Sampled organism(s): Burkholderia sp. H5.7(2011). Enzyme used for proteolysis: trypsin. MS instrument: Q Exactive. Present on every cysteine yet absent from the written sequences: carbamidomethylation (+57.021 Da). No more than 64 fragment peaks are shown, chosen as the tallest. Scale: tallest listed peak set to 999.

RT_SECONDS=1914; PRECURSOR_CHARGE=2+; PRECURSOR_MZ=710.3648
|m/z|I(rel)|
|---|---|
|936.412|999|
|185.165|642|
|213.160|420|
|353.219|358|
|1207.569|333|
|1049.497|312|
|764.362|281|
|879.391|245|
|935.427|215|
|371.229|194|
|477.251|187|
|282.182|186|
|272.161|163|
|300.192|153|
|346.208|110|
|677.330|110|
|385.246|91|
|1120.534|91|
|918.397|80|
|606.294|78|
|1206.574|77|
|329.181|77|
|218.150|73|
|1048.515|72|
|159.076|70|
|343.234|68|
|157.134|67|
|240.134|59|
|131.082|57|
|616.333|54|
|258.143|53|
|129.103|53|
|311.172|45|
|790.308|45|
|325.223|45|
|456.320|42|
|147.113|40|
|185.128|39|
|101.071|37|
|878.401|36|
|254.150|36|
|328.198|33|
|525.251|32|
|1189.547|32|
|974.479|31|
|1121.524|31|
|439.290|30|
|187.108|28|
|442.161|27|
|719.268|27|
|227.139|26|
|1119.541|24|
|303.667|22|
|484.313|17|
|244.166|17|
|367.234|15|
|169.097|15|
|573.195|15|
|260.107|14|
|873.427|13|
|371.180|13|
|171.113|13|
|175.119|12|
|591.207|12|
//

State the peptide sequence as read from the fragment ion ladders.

The precursor m/z of 710.3648 at charge 2+ translates to a neutral mass of 1418.715 Da.

y series read C-terminus first; origin at water plus a proton (19.018):
y1 147.113: +128.095 = K
y2 218.150: +71.037 = A
y3 346.208: +128.058 = Q
y4 477.251: +131.043 = M
y5 606.294: +129.043 = E
y6 677.330: +71.036 = A
y7 764.362: +87.032 = S
y8 879.391: +115.029 = maybe D
y9 936.412: +57.021 = G
y10 1049.497: +113.085 = L/I
y11 1120.534: +71.037 = A
y12 1207.569: +87.035 = S
Last y -> MH+ (whole peptide): 212.15 = a gap that fits L/I + V (order open)

b ions in order from the N-terminus, measured from a proton (1.007):
b2 213.160: +212.153 = a gap that fits L/I + V (order open)
b3 300.192: +87.032 = S
b4 371.229: +71.037 = A
b5 484.313: +113.084 = L/I

Putting the steps together: [212.153 Da]SALG[115.029 Da]SAEMQAK. This is not a full sequence. Read L as L or I.

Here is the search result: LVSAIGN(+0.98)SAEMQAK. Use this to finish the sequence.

212.153: LV, 212.152 by calculation
115.029: N(+0.98), 115.027 by calculation
The peptide's calculated mass is 1418.708 Da.

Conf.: 0.99
Fragment assignments:
101.071,Q immonium
129.103,y1-H2O
131.082,internal SA-CO
147.113,y1
157.134,internal AI-CO
159.076,internal SA
169.097,internal VS-H2O
171.113,internal IG
185.128,internal AI
185.165,a2
187.108,internal VS
213.160,b2
218.150,y2
240.134,internal VSA-H2O
254.150,internal SAI-H2O
258.143,internal VSA
260.107,internal MQ
272.161,internal SAI
282.182,b3-H2O
300.192,b3
328.198,y3-H2O
329.181,y3-NH3
343.234,a4
346.208,y3
353.219,b4-H2O
371.229,b4
456.320,a5
477.251,y4
484.313,b5
525.251,y10^2
606.294,y5
677.330,y6
764.362,y7
879.391,y8
918.397,y9-H2O
936.412,y9
1049.497,y10
1120.534,y11
1189.547,y12-H2O
1207.569,y12